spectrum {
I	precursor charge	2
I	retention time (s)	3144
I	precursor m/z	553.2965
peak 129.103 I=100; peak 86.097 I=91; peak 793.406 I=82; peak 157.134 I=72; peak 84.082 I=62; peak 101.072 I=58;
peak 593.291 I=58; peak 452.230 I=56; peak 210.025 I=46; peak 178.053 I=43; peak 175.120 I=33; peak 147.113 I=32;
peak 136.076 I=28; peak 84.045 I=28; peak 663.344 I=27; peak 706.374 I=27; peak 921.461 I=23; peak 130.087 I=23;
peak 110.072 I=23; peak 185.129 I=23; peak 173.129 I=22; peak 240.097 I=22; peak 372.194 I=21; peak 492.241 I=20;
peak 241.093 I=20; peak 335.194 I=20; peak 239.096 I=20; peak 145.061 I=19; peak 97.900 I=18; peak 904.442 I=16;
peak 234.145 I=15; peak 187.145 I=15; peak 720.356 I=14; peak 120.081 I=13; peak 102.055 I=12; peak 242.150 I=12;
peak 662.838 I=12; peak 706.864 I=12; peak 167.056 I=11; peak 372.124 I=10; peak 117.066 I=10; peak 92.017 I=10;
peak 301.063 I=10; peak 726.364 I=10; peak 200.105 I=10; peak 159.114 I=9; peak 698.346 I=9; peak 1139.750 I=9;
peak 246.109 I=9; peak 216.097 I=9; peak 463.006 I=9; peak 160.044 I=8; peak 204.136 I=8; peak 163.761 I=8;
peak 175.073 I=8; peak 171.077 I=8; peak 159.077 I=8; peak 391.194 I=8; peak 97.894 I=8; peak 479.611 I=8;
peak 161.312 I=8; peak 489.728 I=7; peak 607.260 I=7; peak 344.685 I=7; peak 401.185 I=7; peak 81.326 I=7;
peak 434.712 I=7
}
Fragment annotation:
- 175.120: y1
- 391.194: y3
- 492.241: y4
- 593.291: y5
- 706.374: y6
- 793.406: y7
- 921.461: y8
- 185.129: b2
- 344.685: y6-H2O(2+)
- 904.442: y8-NH3
- 452.230: y8-H2O(2+)
- 157.134: a2
- 84.045: immonium E-H2O
- 86.097: immonium L/I
- 101.072: immonium Q
- 102.055: immonium E
Possible peptides:
#1 ALQSLTTSER (confidence 0.99)
Chemical formula: C45H80N14O18
Bond coverage: 7 of 9
Measured neutral mass: 1104.578 Da
Order not shown by the fragments: A1-L2, S8-E9

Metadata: The sample is from Arabidopsis thaliana. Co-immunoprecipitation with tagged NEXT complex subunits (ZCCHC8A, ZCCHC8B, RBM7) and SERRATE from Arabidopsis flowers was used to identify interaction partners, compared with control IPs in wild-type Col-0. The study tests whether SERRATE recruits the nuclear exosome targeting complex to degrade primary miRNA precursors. Digestion protease: trypsin. The instrument in this experiment was Q Exactive.